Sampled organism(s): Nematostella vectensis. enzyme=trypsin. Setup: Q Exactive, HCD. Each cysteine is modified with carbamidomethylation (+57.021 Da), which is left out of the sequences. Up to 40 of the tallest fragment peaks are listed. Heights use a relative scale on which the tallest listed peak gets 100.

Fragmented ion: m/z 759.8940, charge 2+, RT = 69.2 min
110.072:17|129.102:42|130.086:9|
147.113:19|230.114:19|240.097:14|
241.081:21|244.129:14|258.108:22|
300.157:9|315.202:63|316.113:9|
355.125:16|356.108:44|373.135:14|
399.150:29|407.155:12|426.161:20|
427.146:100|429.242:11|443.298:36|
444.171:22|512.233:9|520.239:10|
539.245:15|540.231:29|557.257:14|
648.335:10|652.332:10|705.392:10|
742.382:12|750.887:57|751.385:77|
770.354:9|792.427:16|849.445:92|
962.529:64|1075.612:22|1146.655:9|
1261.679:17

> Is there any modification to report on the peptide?
No modification to report.

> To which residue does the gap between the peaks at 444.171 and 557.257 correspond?
Peak-to-peak difference 113.086; matches leucine or isoleucine (L/I), residue mass 113.084.

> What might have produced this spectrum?
1. QEDALLGSFDKPAK (99%)

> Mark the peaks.
427.15: b4-NH3, 849.45: y8, 751.39: parent-NH3++, 962.53: y9, 315.20: y3, 750.89: parent-H2O++, 356.11: b3-NH3, 129.10: y1-H2O, 443.30: y4, 540.23: b5-NH3, 444.17: b4, 1075.61: y10, 258.11: b2, 241.08: b2-NH3, 426.16: b4-H2O, 147.11: y1, 230.11: a2, 1261.68: y12, 792.43: y7, 355.13: b3-H2O, 539.25: b5-H2O, 373.14: b3, 240.10: b2-H2O, 244.13: int DK, 557.26: b5, 407.16: int GSFD, 652.33: b6-H2O, 705.39: y6, 1146.66: y11, 316.11: int EDA, 300.16: int DAL, 130.09: y1-NH3

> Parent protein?
Fibrinogen C-terminal domain-containing protein (NEMVEDRAFT_v1g248548, A7T1U4), residues 365 to 378; number of other genes with the same peptide: 1.

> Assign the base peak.
m/z 427.146 is identified as b4-NH3, representing the first 4 residues (QEDA), charge 1+ after loss of ammonia.

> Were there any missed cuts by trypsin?
None.

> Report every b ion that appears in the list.
b2, b3, b4 and b5.